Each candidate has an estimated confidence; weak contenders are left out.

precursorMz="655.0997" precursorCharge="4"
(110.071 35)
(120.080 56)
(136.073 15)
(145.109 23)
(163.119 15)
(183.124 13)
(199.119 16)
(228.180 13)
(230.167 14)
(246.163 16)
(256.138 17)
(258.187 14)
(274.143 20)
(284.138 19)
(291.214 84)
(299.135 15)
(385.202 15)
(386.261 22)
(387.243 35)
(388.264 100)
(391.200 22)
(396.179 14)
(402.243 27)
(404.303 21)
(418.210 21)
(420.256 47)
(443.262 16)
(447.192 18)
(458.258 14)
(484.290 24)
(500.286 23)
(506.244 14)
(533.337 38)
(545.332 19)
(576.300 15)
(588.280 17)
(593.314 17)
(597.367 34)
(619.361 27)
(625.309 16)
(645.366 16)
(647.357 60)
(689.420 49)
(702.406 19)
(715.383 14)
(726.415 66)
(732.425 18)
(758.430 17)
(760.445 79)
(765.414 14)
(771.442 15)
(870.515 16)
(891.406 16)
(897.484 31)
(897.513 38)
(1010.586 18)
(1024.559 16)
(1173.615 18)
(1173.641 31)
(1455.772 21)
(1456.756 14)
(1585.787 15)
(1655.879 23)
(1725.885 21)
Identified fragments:
y1+ +K[+144.1021] 291.214
y2+ +P 388.264
b2+ +[+144.1021]-LE 387.243
b3+ +P 484.290
b4+ +L 597.367
b5+ +E 726.415
b9+ 1024.559
y13-NH3++ 715.383
internal PGSG 299.135
internal SGFV 391.200
F immonium 120.080
whole tag 145.109
Best candidate: [+144.1021]-LEPLEPGSGFVFENGVVGGTVPK[+144.1021] (90%)
Modified residues: an iTRAQ 4-plex tag on the N-terminus and an iTRAQ 4-plex tag on K23 | Monoisotopic mass: 2616.4043 Da | Explained intensity: 30% | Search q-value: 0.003 | Protein: Elongation factor G (fusA, B5ELX6) | Location: 520-542 | Taxon: Acidithiobacillus ferrooxidans | Observed mass: 2616.370 Da | Stretches of unproven order: L1-E2, P6-G9, F10-V21

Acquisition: Sample organism: Acidithiobacillus ferrooxidans ATCC 53993. The study asks how the biomining acidophile Acidithiobacillus ferrooxidans ATCC 53993 copes with high cadmium concentrations. Cells grown without cadmium, cells adapted to 100 mM CdSO4 and cells given a 60 min shock in 75 mM CdSO4 were compared by iTRAQ 4-plex quantitative proteomics. The three labelled samples were pooled into one mix, which was injected three times as technical replicates. The sample: strain: ATCC 53993; material: cells; itraq mix: control (114), adapted to 100 mM CdSO4 (115), 60 min shock in 75 mM CdSO4 (116). Proteolysis was carried out with trypsin. These spectra were measured on TripleTOF 5600.